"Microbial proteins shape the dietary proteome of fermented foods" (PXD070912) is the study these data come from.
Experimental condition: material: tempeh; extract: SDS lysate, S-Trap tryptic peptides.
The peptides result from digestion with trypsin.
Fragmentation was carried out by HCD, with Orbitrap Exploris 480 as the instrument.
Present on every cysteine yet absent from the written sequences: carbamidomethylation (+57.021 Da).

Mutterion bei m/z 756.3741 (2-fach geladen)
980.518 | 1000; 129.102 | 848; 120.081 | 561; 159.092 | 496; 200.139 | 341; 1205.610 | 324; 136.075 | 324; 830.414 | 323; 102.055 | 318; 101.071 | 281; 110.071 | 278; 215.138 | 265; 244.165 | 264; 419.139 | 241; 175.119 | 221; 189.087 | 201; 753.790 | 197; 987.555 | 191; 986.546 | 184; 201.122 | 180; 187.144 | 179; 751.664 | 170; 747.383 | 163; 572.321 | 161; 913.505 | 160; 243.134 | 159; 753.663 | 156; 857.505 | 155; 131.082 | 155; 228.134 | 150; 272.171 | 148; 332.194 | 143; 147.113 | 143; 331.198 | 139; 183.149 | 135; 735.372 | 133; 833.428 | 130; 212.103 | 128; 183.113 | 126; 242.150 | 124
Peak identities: 120.081 -> F immonium, 129.102 -> y(1)-H2O, 147.113 -> y(1), 189.087 -> b(2), 419.139 -> b(4), 980.518 -> y(9)
Sequence: STDDLPLNFGFTGK
Posterior probability: 65%
Neutral mass: 1510.734 Da